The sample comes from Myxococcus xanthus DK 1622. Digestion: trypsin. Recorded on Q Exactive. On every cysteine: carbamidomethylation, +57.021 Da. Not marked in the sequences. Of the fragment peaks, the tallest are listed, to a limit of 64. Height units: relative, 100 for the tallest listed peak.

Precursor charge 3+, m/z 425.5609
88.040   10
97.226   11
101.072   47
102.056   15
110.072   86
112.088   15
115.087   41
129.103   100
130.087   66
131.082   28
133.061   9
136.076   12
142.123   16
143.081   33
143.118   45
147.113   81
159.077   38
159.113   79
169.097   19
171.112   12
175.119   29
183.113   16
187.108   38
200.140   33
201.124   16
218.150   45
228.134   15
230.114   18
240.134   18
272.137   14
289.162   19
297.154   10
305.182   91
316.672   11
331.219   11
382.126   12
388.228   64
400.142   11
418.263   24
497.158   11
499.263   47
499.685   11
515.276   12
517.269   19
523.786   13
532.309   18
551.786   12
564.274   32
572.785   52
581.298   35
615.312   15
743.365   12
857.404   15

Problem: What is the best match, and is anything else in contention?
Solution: LDRETQNLSAK (0.99)

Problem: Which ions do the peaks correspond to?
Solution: 147.113 -> y1 | 218.150 -> y2 | 305.182 -> y3 | 418.263 -> y4 | 532.309 -> y5 | 523.786 -> y9++ | 581.298 -> y10++ | 615.312 -> b5 | 743.365 -> b6 | 857.404 -> b7 | 129.103 -> y1-H2O | 130.087 -> y1-NH3 | 200.140 -> y2-H2O | 515.276 -> y5-NH3 | 572.785 -> y10-NH3++ | 201.124 -> a2 | 88.040 -> Imm-D | 101.072 -> Imm-Q | 102.056 -> Imm-E | 112.088 -> Imm-R-NH3